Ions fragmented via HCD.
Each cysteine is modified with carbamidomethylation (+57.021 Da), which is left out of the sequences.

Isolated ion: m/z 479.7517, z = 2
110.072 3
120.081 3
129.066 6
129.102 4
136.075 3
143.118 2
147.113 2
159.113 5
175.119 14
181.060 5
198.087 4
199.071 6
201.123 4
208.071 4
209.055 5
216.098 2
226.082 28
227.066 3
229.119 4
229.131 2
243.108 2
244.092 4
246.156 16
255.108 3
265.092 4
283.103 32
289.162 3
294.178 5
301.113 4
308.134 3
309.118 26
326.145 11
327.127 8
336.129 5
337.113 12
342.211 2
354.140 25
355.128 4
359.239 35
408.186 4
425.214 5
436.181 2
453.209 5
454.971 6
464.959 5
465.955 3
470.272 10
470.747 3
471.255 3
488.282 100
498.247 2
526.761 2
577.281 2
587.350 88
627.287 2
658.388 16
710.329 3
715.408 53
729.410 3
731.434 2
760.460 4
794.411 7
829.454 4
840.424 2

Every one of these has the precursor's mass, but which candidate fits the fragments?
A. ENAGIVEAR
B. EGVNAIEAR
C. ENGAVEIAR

Choice C, ENGAVEIAR. The counts of b and y ions that match are 7 for A, 4 for B and 11 for C.

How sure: confident
Marked peaks:
129.066: int(GA)
175.119: y1
201.123: int(VE-CO)
216.098: a2
226.082: b2-H2O
227.066: b2-NH3
229.119: int(VE)
229.131: y2-NH3
243.108: int(NGA)
244.092: b2
246.156: y2
283.103: b3-H2O
294.178: y5++
301.113: b3
342.211: y3-NH3
354.140: b4-H2O
355.128: b4-NH3
359.239: y3
453.209: b5-H2O
470.272: y4-H2O
470.747: p-H2O++
471.255: y4-NH3
488.282: y4
587.350: y5
658.388: y6
715.408: y7
829.454: y8